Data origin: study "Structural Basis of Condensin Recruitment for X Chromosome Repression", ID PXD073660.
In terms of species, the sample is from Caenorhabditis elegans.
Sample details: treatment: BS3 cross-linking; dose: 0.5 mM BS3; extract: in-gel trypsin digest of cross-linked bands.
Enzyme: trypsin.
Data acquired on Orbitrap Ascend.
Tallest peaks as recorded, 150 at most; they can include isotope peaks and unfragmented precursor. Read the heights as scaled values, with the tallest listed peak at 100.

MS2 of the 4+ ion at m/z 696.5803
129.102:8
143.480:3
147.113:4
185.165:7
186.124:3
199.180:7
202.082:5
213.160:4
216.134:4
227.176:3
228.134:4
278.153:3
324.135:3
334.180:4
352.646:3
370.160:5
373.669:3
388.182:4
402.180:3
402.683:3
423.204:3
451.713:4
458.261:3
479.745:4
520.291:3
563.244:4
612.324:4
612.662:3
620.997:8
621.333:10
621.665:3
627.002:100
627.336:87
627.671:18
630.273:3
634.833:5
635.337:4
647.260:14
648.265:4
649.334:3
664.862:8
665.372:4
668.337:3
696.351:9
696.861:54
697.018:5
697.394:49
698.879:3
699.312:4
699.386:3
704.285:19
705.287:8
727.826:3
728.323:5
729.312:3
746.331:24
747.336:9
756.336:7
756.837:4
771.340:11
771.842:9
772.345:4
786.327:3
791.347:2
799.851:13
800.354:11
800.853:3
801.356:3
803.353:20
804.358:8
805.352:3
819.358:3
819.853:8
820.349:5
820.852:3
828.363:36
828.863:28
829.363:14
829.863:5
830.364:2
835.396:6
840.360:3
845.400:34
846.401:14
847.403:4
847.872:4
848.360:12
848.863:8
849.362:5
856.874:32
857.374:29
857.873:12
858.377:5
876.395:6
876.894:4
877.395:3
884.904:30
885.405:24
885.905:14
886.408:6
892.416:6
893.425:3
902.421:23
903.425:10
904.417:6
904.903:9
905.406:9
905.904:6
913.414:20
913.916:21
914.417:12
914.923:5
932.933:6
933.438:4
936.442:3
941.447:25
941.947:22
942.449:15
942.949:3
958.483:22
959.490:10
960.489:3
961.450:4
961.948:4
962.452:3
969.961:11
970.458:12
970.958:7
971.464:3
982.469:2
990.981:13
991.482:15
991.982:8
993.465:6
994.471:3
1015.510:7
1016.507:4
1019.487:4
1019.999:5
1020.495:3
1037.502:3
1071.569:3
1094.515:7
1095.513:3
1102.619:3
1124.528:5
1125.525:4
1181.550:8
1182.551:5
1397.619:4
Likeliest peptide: SKDSNDVVILNSNSESTTGE(cam)ENKMK
Chance of being right: 60%
Could also be: SKDSNDVVILNSNSESTTGEENK(cam)MK (prob. 10%); anything else (prob. 30%)
Assigned peaks (top candidate):
147.113	y1
278.153	y2
520.291	y4
649.334	y5
835.396	y6
892.416	y7
993.465	y8
1094.515	y9
1181.550	y10
1397.619	y12
699.312	y12^2+
756.336	y13^2+
799.851	y14^2+
856.874	y15^2+
913.414	y16^2+
969.961	y17^2+
1019.487	y18^2+
216.134	b2
647.260	b6
324.135	b6^2+
746.331	b7
373.669	b7^2+
845.400	b8
423.204	b8^2+
958.483	b9
479.745	b9^2+
1071.569	b10
129.102	y1-H2O
847.872	y15-H2O^2+
848.360	y15-NH3^2+
904.417	y16-H2O^2+
904.903	y16-NH3^2+
961.450	y17-NH3^2+
728.323	b7-H2O
729.312	b7-NH3
185.165	int. VI-CO
199.180	int. IL-CO
202.082	int. SN
213.160	int. VI
227.176	int. IL
228.134	int. LN
648.265	b6 isotope
747.336	b7 isotope
756.837	y13^2+ isotope
800.354	y14^2+ isotope
800.853	y14^2+ 2nd isotope
801.356	y14^2+ 3rd isotope
846.401	b8 isotope
847.403	b8 2nd isotope
848.863	y15-NH3^2+ isotope
849.362	y15-NH3^2+ 2nd isotope
857.374	y15^2+ isotope
857.873	y15^2+ 2nd isotope
858.377	y15^2+ 3rd isotope
893.425	y7 isotope
905.406	y16-NH3^2+ isotope
905.904	y16-NH3^2+ 2nd isotope
913.916	y16^2+ isotope
914.417	y16^2+ 2nd isotope
914.923	y16^2+ 3rd isotope
959.490	b9 isotope
960.489	b9 2nd isotope
961.948	y17-NH3^2+ isotope
962.452	y17-NH3^2+ 2nd isotope
970.458	y17^2+ isotope
970.958	y17^2+ 2nd isotope
971.464	y17^2+ 3rd isotope
994.471	y8 isotope
1095.513	y9 isotope
1182.551	y10 isotope